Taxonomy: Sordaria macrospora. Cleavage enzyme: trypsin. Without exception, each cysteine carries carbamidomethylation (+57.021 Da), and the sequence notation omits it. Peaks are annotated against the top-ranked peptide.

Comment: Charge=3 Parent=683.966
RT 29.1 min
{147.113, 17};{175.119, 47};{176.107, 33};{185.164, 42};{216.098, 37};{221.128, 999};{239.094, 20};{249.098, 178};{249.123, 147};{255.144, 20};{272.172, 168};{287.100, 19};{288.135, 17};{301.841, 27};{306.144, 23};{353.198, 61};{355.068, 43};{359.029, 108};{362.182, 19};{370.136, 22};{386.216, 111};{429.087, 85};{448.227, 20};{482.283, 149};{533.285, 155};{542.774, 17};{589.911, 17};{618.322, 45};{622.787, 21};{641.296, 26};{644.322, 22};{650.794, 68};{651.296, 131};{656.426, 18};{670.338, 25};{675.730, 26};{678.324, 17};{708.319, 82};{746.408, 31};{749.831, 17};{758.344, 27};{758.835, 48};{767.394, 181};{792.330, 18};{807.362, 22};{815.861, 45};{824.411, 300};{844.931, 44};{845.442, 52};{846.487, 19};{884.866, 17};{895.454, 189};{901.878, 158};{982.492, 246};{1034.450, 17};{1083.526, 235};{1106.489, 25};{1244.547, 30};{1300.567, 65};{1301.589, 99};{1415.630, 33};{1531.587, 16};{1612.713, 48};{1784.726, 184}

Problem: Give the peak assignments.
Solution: y1 +R = 175.119; y2 +P = 272.172; y3 +N = 386.216; y4 +F = 533.285; y5 +H = 670.338; y6 +P = 767.394; y7 +G = 824.411; y8 +A = 895.454; y8++ = 448.227; y9 +S = 982.492; y10 +T = 1083.526; y12 +GC = 1300.567; y12++ = 650.794; y14++ +TN = 758.344; b2 +TF = 249.123; b3 +G = 306.144; y2-NH3 = 255.144; y14-NH3++ = 749.831; y15-NH3 = 1612.713; y17-NH3 = 1784.726; b3-H2O = 288.135; a2 = 221.128; int. NT = 216.098; int. GDN = 287.100

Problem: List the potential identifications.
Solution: TFGDNTNGCTSAGPHFNPR (99%)

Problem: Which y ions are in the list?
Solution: y1, y2, y3, y4, y5, y6, y7, y8, y9, y10, y12 and y14.

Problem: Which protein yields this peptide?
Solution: Superoxide dismutase [Cu-Zn] (SMACR_05035, A0A8S9A5J0), residues 50 to 68.

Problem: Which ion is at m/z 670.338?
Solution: The ion y5 accounts for m/z 670.338: the last 5 residues (HFNPR), charge 1+.

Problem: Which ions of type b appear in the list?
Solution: b2 and b3.